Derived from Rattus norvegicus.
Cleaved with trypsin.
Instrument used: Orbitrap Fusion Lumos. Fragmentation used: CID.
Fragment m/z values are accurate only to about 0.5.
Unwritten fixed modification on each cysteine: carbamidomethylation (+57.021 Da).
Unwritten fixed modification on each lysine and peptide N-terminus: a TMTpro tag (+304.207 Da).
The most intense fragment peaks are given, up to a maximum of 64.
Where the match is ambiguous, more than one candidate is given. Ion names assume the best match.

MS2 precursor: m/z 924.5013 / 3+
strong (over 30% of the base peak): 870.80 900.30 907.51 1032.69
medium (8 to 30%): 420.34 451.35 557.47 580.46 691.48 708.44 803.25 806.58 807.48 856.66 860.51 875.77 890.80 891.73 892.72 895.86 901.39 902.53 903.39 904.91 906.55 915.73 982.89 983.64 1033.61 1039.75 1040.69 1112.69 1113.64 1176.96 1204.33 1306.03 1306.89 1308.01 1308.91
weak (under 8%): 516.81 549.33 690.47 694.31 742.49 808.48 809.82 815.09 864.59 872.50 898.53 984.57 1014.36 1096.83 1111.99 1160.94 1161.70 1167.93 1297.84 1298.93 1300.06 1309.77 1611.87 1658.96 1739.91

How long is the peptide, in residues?
It has 18 residues.

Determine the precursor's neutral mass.
That works out to 2770.482 Da: (m/z − 1.00728) × 3.

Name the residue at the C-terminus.
Lysine [K].

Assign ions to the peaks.
451.35 = y_1, 580.46 = y_2, 708.44 = y_3, 516.81 = y_6^2, 1658.96 = y_11, 1014.36 = y_14^2, 1111.99 = y_16^2, 1176.96 = y_17^2, 420.34 = b_1, 549.33 = b_2, 1113.64 = b_7, 557.47 = b_7^2, 742.49 = b_10^2, 1611.87 = b_11, 806.58 = b_11^2, 1739.91 = b_12, 870.80 = b_12^2, 982.89 = b_14^2, 1096.83 = b_16^2, 690.47 = y_3-H2O, 691.48 = y_3-NH3, 1032.69 = y_6 or b_15^2

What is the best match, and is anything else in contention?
{"DEPVRPDQELQQPQVQEK": "99%"}